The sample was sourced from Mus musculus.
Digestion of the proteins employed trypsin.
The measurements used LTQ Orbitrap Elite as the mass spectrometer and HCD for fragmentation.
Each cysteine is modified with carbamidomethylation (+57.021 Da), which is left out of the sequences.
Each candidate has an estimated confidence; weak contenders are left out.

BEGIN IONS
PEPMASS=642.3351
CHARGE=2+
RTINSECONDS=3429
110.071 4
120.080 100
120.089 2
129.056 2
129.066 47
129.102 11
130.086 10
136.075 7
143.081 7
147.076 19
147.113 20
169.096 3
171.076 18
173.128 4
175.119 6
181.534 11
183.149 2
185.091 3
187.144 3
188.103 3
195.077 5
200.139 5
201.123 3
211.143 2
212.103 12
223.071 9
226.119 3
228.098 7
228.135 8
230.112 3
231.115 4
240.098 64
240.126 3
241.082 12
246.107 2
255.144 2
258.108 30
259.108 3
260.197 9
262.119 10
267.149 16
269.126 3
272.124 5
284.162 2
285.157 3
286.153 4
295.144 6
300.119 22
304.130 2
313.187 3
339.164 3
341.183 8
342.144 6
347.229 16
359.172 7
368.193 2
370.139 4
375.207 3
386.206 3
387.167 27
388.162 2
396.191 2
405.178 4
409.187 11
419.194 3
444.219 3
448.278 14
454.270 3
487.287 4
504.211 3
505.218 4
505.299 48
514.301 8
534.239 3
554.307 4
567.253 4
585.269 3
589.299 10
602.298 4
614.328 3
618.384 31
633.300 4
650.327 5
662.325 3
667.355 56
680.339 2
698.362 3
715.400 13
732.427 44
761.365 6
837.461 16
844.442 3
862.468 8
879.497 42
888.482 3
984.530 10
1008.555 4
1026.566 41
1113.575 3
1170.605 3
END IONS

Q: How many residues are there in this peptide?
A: The peptide has 11 residues.

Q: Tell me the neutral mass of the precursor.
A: In daltons, 1282.656, from (m/z − 1.00728) × 2.

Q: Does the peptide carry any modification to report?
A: No reportable modification.

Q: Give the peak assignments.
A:
147.113: y1
260.197: y2
347.229: y3
448.278: y4
505.299: y5
618.384: y6
732.427: y7
879.497: y8
1026.566: y9
258.108: b2
405.178: b3
129.102: y1-H2O
130.086: y1-NH3
487.287: y5-H2O
715.400: y7-NH3
862.468: y8-NH3
1008.555: y9-H2O
240.098: b2-H2O
241.082: b2-NH3
387.167: b3-H2O
534.239: b4-H2O
761.365: b6-H2O
230.112: a2
173.128: internal SI-CO
200.139: internal NL-CO
201.123: internal SI
228.135: internal NL
262.119: internal FN
267.149: internal FF-CO
285.157: internal NLG
295.144: internal FF
386.206: internal NLGT
409.187: internal FFN
120.080: imm F

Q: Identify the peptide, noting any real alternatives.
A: EQFFNLGTSIK - near certain, 99%

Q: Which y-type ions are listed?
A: y1, y2, y3, y4, y5, y6, y7, y8 and y9.

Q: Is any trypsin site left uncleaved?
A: Missed cleavages: none.